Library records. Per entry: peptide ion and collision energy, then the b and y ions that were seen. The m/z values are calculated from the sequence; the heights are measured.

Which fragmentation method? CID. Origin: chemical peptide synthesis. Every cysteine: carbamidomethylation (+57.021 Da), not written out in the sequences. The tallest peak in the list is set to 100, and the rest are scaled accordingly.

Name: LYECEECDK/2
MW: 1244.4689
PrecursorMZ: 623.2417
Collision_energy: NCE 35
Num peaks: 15
262.140 3 y2
277.155 23 b2
406.197 7 b3
422.170 11 y3
485.168 8 y7^2+
551.213 13 y4
566.228 16 b4
680.256 14 y5
695.271 4 b5
824.313 5 b6
840.286 45 y6
969.329 100 y7
984.344 3 b7
1099.371 5 b8
1132.392 7 y8

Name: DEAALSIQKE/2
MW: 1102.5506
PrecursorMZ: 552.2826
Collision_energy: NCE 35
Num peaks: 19
245.077 31 b2
276.155 35 y2
316.114 31 b3
359.211 4 y6^2+
387.151 45 b4
404.214 20 y3
430.248 10 y8^2+
478.756 41 b9^2+
494.769 24 y9^2+
500.235 73 b5
517.298 39 y4
587.267 49 b6
604.330 100 y5
700.351 20 b7
717.414 51 y6
788.451 37 y7
828.410 39 b8
859.488 37 y8
956.505 47 b9

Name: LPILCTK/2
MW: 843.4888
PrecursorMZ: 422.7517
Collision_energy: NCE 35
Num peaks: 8
211.144 8 b2
317.683 4 y5^2+
324.228 3 b3
366.210 100 y6^2+
408.191 4 y3
521.275 12 y4
634.359 27 y5
731.412 16 y6

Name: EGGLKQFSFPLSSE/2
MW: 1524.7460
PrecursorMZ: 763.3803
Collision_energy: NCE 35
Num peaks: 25
235.092 1 y2
322.124 6 y3
357.177 1 b4
380.703 1 b7^2+
435.209 2 y4
485.272 2 b5
532.261 100 y5
546.280 5 b10^2+
585.295 3 y10^2+
602.822 5 b11^2+
613.330 6 b6
641.838 9 y11^2+
646.338 8 b12^2+
670.348 7 y12^2+
679.330 22 y6
689.854 8 b13^2+
698.859 5 y13^2+
847.431 13 b8
913.430 7 y8
994.499 84 b9
1041.489 5 y9
1091.552 7 b10
1169.584 5 y10
1204.636 17 b11
1291.668 5 b12

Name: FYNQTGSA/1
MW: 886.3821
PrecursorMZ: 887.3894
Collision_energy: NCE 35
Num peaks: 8
335.156 2 y4
425.182 7 b3
463.215 10 y5
553.241 51 b4
577.258 55 y6
654.288 99 b5
711.310 37 b6
798.342 100 b7

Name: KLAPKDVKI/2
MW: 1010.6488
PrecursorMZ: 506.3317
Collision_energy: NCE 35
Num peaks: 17
242.186 5 b2
260.197 7 y2
313.223 9 b3
350.224 4 y6^2+
359.265 56 y3
385.742 3 y7^2+
440.784 100 b8^2+
442.284 13 y8^2+
474.292 5 y4
538.371 4 b5
602.387 1 y5
653.398 65 b6
699.440 25 y6
752.466 25 b7
770.477 31 y7
880.561 2 b8
883.561 24 y8

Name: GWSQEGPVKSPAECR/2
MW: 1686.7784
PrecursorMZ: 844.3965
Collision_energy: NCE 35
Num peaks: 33
244.108 2 b2
331.140 7 b3
335.150 23 y2
424.208 3 y7^2+
459.199 2 b4
464.192 3 y3
522.269 1 y9^2+
535.229 4 y4
550.779 16 y10^2+
588.241 9 b5
615.301 7 y11^2+
632.282 60 y5
645.263 5 b6
677.325 2 b13^2+
679.330 8 y12^2+
719.314 97 y6
722.846 41 y13^2+
742.315 1 b7
757.341 3 b14^2+
815.886 9 y14^2+
847.409 8 y7
946.477 5 y8
969.479 9 b9
1043.530 48 y9
1056.511 22 b10
1100.552 100 y10
1153.564 1 b11
1224.601 2 b12
1229.594 20 y11
1353.643 23 b13
1357.653 15 y12
1444.685 2 y13
1513.674 3 b14

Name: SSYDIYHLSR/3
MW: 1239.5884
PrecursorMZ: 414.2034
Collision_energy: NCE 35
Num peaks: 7
175.119 8 y1
338.135 2 b3
394.724 5 y6^2+
452.238 9 y7^2+
453.162 4 b4
533.746 100 b9^2+
577.285 9 y9^2+

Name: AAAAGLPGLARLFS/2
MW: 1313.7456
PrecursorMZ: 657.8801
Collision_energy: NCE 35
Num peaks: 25
253.118 2 y2
285.156 3 b4
342.177 4 b5
366.202 2 y3
430.753 2 y8^2+
455.261 38 b6
475.283 3 b11^2+
522.303 5 y4
531.825 7 b12^2+
551.324 2 y11^2+
552.314 2 b7
586.843 5 y12^2+
593.341 9 y5
605.359 45 b13^2+
609.336 1 b8
706.425 1 y6
722.420 6 b9
763.446 2 y7
793.457 4 b10
860.499 100 y8
949.558 6 b11
973.583 3 y9
1030.604 8 y10
1062.642 8 b12
1101.641 1 y11

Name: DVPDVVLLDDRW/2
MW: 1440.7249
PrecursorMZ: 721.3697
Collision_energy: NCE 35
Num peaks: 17
312.155 1 b3
476.225 3 y3
508.282 1 y8^2+
526.251 4 b5
591.252 15 y4
614.322 100 y10^2+
619.325 5 b11^2+
625.319 6 b6
663.856 2 y11^2+
704.336 11 y5
738.403 3 b7
817.420 10 y6
851.487 10 b8
916.489 8 y7
966.514 5 b9
1227.637 5 y10
1237.642 8 b11

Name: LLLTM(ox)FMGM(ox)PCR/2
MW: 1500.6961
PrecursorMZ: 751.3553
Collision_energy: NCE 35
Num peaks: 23
227.175 3 b2
335.150 2 y2
340.259 3 b3
432.202 100 y3
441.307 5 b4
457.688 3 y7^2+
531.205 5 y8^2+
579.238 11 y4
581.729 12 y9^2+
588.343 10 b5
636.259 61 y5
638.271 41 y10^2+
694.813 7 y11^2+
735.411 20 b6
767.300 20 y6
866.451 21 b7
914.368 33 y7
923.473 6 b8
1061.404 21 y8
1070.508 73 b9
1162.451 23 y9
1275.535 11 y10
1327.592 11 b11

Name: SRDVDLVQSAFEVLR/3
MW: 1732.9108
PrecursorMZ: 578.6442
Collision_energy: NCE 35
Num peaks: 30
175.119 4 y1
288.203 11 y2
332.195 7 y5^2+
343.677 2 b6^2+
367.713 2 y6^2+
387.271 14 y3
393.211 29 b7^2+
411.229 7 y7^2+
457.241 21 b8^2+
458.236 13 b4
475.259 42 y8^2+
500.757 23 b9^2+
516.314 24 y4
524.793 5 y9^2+
536.275 81 b10^2+
573.263 3 b5
609.809 23 b11^2+
663.382 100 y5
674.331 21 b12^2+
686.347 24 b6
688.383 2 y12^2+
723.865 13 b13^2+
734.420 23 y6
780.407 28 b14^2+
785.415 38 b7
821.452 32 y7
823.947 2 y14^2+
913.474 6 b8
949.510 18 y8
1071.543 4 b10

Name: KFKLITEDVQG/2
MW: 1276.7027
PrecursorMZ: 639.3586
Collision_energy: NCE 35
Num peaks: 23
204.098 9 y2
276.171 6 b2
303.166 8 y3
315.721 1 b5^2+
404.266 7 b3
418.193 4 y4
488.279 6 b8^2+
501.777 1 y9^2+
517.350 15 b4
537.813 10 b9^2+
547.236 4 y5
575.311 4 y10^2+
601.843 70 b10^2+
630.434 100 b5
648.284 8 y6
731.481 10 b6
761.368 6 y7
860.524 13 b7
874.452 5 y8
975.551 22 b8
1002.547 6 y9
1074.619 46 b9
1149.615 10 y10

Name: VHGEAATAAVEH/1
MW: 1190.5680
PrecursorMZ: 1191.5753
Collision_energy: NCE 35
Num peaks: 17
384.188 3 y3
423.199 2 b4
455.225 1 y4
494.236 1 b5
526.262 3 y5
565.273 3 b6
627.310 5 y6
666.321 13 b7
698.347 4 y7
737.358 20 b8
769.384 5 y8
808.395 47 b9
898.427 3 y9
907.463 81 b10
955.448 26 y10
1036.506 100 b11
1092.507 5 y11